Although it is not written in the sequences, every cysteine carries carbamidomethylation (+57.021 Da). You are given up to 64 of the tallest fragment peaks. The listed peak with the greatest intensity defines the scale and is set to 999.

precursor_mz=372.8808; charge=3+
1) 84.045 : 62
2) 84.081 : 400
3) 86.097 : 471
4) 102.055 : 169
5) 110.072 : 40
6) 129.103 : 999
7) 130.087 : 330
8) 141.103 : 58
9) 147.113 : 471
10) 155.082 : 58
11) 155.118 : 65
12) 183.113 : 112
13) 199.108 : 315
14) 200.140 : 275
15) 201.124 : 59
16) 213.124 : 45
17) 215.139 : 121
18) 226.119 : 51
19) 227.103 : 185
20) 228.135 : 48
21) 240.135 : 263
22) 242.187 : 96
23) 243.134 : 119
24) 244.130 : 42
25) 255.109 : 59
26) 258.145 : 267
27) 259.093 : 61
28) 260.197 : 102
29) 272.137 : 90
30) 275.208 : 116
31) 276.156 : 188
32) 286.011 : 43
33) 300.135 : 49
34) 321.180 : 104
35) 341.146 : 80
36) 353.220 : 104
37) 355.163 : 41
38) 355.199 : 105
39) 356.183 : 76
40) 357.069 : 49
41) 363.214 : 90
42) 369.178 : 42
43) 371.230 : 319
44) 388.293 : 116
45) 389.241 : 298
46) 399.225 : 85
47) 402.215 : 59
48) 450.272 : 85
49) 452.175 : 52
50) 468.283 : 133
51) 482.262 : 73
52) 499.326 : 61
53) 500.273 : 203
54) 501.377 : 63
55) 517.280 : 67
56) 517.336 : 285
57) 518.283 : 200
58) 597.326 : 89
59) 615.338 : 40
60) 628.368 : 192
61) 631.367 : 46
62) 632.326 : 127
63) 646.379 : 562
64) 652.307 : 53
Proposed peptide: [Acetyl]-SINLEEIKK isolated at M+1, probability 85% or none of these, probability 15%
Formula: C49H86N12O17
Backbone bonds with an ion: 6 of 8
Precursor neutral mass: 1115.621 Da (M+1 peak)
Order not shown by the fragments: S1-I2, N3-L4
Peak labels:
m/z 84.045: Imm-E-H2O
m/z 84.081: Imm-K-NH3
m/z 86.097: Imm-L/I
m/z 102.055: a1
m/z 129.103: y1-H2O
m/z 130.087: y1-NH3
m/z 147.113: y1
m/z 215.139: a2
m/z 243.134: b2
m/z 275.208: y2
m/z 371.230: y6-H2O²⁺
m/z 388.293: y3
m/z 499.326: y4-H2O
m/z 500.273: int(EEIK)
m/z 517.336: y4
m/z 628.368: y5-H2O
m/z 646.379: y5

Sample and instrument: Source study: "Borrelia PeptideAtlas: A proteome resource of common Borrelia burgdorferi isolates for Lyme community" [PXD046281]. Sample species: Borreliella burgdorferi. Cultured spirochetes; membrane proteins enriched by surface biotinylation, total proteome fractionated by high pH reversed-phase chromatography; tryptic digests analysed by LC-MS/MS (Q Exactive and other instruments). Sample conditions: run type: fraction series; strain: B31-5A4; extract: total proteome, high pH reversed-phase fractionation; fraction: fraction 6.